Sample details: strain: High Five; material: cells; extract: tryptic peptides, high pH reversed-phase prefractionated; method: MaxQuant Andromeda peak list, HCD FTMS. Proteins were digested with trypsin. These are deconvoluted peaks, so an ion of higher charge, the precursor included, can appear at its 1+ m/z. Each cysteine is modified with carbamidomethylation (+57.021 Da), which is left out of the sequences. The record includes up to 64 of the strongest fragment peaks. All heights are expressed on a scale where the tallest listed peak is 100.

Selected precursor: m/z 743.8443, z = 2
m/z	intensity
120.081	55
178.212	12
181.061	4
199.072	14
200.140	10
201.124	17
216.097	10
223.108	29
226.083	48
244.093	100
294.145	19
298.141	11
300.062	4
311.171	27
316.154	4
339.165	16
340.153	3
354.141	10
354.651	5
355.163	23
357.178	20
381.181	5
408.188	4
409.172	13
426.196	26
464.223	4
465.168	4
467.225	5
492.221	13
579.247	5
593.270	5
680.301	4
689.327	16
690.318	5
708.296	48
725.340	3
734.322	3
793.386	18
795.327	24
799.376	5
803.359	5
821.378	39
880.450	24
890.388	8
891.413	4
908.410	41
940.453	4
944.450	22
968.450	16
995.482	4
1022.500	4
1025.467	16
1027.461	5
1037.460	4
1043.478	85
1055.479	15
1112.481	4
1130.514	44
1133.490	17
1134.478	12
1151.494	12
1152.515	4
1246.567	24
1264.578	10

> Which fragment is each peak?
[(223.108, "y2"), (689.327, "y6"), (1043.478, "y9"), (1130.514, "y10"), (244.093, "b2"), (357.178, "b3"), (1151.494, "b10"), (1264.578, "b11"), (799.376, "y7-H2O"), (1025.467, "y9-H2O"), (226.083, "b2-H2O"), (339.165, "b3-H2O"), (340.153, "b3-NH3"), (426.196, "b4-H2O"), (1133.490, "b10-H2O"), (1134.478, "b10-NH3"), (1246.567, "b11-H2O"), (216.097, "a2"), (201.124, "int(IS)"), (354.141, "int(HTD)"), (355.163, "int(PEQ)"), (467.225, "int(HTDL)"), (492.221, "int(PEQH)"), (593.270, "int(PEQHT)"), (708.296, "int(PEQHTD)"), (120.081, "immonium F")]

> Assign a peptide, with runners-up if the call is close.
ENISPEQHTDLFG (0.99)

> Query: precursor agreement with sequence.
The calculated m/z comes out at 743.8441, for an error of +0.3 ppm.

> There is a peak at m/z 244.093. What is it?
The ion b2 accounts for m/z 244.093: the first 2 residues (EN), charge 1+.

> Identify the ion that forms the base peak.
m/z 244.093 corresponds to b2, i.e. the first 2 residues (EN), charge 1+.